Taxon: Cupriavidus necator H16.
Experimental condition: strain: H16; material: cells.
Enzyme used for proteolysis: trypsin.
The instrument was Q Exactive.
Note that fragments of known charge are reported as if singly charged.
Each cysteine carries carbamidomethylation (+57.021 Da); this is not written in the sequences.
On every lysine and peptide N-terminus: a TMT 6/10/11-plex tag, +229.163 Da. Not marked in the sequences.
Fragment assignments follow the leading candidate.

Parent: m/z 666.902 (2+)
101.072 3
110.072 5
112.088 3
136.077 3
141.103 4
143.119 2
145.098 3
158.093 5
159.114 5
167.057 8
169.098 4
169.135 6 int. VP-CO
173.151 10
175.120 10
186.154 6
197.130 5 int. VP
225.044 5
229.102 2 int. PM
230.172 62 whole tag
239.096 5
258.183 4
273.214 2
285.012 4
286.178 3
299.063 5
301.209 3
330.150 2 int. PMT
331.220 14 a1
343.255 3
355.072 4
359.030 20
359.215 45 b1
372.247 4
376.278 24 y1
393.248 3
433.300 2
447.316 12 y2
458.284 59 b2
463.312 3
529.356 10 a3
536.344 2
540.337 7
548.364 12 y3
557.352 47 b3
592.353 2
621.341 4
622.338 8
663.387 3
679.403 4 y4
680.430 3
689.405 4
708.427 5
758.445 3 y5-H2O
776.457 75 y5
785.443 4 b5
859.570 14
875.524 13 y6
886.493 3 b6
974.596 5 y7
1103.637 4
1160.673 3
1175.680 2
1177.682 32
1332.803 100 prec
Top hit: EVVPMTAK (0.99)
PTMs: only the fixed ones
Elemental formula: C54[13C]8H107N11[15N]2O16S
Share of listed intensity explained: 68%
Cleavages seen: 7 of 7
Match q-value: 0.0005
Organism: Cupriavidus necator
Stretches of unproven order: none